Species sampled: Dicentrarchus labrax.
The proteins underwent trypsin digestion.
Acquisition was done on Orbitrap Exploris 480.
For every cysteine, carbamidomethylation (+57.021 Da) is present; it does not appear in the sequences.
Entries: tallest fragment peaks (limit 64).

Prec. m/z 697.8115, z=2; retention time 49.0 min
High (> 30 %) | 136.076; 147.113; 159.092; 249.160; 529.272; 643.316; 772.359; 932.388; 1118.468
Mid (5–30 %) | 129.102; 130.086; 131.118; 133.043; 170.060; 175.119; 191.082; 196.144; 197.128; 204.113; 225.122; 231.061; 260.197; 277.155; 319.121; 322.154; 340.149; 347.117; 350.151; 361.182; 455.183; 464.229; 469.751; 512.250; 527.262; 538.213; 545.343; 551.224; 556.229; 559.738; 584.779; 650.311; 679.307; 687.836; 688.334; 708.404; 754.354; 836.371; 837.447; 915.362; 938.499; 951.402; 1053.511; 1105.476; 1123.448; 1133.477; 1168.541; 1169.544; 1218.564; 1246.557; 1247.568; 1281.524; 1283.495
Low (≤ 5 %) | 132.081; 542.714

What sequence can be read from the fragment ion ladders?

In neutral form, the 2+ precursor at m/z 697.8115 has a mass of 1393.608 Da.

Series: y; read from: C-terminus; start: water plus a proton (19.018):
y1 175.119: +156.101 = R
y 361.182: +186.063 = a gap that could be W, or A + D, or E + G
y 529.272: +168.090 = a gap that could be A + P
y 643.316: +114.044 = N
y 772.359: +129.043 = E
y 932.388: +160.029 = C(+57.02)
y 1118.468: +186.080 = W
y 1281.524: +163.056 = Y
Beyond the last y ion, up to the whole peptide (MH+): 113.09 = L/I

Sequence with mass gaps: LYWCEN<gap 168.090><gap 186.063>R. Mass does not tell L from I, so L stands for either.

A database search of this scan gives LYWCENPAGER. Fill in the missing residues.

168.090 Da is PA, whose residues add up to 168.090.
186.063 Da is GE, whose residues add up to 186.064.
Whole peptide: calculated 1393.608 Da, measured 1393.608.

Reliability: 0.99
Interpreted peaks:
- 932.388: y(8)
- 159.092: imm W
- 1118.468: y(9)
- 249.160: a(2)
- 136.076: imm Y
- 772.359: y(7)
- 529.272: y(5)
- 643.316: y(6)
- 175.119: y(1)
- 277.155: b(2)
- 551.224: y(9)-NH3++
- 347.117: int. WC
- 361.182: y(3)
- 559.738: y(9)++
- 350.151: int. YW
- 319.121: int. WC-CO
- 322.154: int. YW-CO
- 1281.524: y(10)
- 133.043: imm C(cam)
- 754.354: y(7)-H2O
- 512.250: y(5)-NH3
- 915.362: y(8)-NH3
Likely also present: LCGDDGEWSAMR, charge 2, m/z 698.78; its peaks: y(4) 464.229, y(5) 650.311, y(7) 836.371, y(8) 951.402, y(10) 1123.448